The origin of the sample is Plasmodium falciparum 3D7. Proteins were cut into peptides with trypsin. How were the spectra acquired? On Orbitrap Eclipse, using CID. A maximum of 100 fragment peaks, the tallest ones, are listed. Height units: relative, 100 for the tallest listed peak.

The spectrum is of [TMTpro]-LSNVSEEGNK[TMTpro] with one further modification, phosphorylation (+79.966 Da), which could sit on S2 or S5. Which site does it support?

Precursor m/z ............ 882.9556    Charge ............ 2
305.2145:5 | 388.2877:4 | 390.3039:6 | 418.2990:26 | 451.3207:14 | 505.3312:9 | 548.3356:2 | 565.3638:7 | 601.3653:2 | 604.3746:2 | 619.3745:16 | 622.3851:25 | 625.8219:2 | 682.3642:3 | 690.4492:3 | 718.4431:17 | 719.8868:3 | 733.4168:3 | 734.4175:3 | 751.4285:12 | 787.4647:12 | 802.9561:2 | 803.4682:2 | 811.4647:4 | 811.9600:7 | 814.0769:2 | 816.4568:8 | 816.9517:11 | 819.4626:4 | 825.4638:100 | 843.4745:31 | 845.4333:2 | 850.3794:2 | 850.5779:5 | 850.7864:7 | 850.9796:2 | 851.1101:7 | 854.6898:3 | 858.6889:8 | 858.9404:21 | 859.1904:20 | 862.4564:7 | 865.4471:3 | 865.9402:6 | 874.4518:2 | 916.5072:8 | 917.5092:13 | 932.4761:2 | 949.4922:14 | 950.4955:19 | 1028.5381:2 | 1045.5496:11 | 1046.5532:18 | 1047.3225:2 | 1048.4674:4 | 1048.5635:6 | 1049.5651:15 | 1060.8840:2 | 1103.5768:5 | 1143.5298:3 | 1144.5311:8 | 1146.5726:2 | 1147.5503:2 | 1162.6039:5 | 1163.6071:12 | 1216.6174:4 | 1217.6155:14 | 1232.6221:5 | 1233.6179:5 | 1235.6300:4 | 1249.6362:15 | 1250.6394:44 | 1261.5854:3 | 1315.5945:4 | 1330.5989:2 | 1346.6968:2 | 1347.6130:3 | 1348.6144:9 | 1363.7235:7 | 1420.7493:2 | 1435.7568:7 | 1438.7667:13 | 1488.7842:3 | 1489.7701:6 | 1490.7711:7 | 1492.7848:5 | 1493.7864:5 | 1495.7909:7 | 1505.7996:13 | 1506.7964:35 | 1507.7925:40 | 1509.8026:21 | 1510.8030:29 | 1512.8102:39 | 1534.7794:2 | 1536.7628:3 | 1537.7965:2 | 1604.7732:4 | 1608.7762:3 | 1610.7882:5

[TMTpro]-LSNVS[Phospho]EEGNK[TMTpro], modified at S5. A modification at S5 accounts for b2 at 505.3312, b3 at 619.3745 and b4 at 718.4431, whereas one at S2 does not.

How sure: very strong
Identified fragments: whole tag at 305.2145, a1 at 390.3039, b1 at 418.2990, y1 at 451.3207, b2 at 505.3312, y2-NH3 at 548.3356, y2 at 565.3638, b3-H2O at 601.3653, y3-H2O at 604.3746, b3 at 619.3745, y3 at 622.3851, a4 at 690.4492, b4 at 718.4431, y4-H2O at 733.4168, y4 at 751.4285, b5-H3PO4 at 787.4647, y5-H2O at 862.4564, b6-H3PO4 at 916.5072, y6-H3PO4 at 949.4922, b7-H3PO4 at 1045.5496, y7-H3PO4 at 1048.5635, b7 at 1143.5298, y8-H3PO4 at 1162.6039, b9-H3PO4 at 1216.6174, y9-H3PO4 at 1249.6362, y9-NH3 at 1330.5989, y9 at 1347.6130